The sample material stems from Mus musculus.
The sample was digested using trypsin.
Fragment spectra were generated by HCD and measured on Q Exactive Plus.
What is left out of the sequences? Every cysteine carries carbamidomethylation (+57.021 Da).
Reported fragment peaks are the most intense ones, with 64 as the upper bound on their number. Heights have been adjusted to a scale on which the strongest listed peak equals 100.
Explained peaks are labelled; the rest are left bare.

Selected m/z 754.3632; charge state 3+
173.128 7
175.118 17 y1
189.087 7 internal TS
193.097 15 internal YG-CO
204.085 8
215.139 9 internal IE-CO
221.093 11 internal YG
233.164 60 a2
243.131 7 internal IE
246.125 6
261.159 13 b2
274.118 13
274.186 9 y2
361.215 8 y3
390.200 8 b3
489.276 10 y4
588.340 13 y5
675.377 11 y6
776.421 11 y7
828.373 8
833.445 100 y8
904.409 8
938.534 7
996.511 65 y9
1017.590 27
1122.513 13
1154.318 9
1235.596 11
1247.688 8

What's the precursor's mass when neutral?
Subtract 1.00728 from the m/z and multiply the result by 3: 2260.068 Da.

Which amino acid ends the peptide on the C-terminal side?
Arginine (R)

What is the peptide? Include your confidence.
* FIEAGQYNDNLYGTSVQSVR (secure)

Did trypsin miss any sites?
None present.

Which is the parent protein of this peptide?
Disks large homolog 2 (Dlg2, Q91XM9), residues 726 to 745.

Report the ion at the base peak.
The signal at m/z 833.445 is annotated y8: the last 8 residues (GTSVQSVR), charge 1+.

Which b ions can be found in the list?
b2 and b3.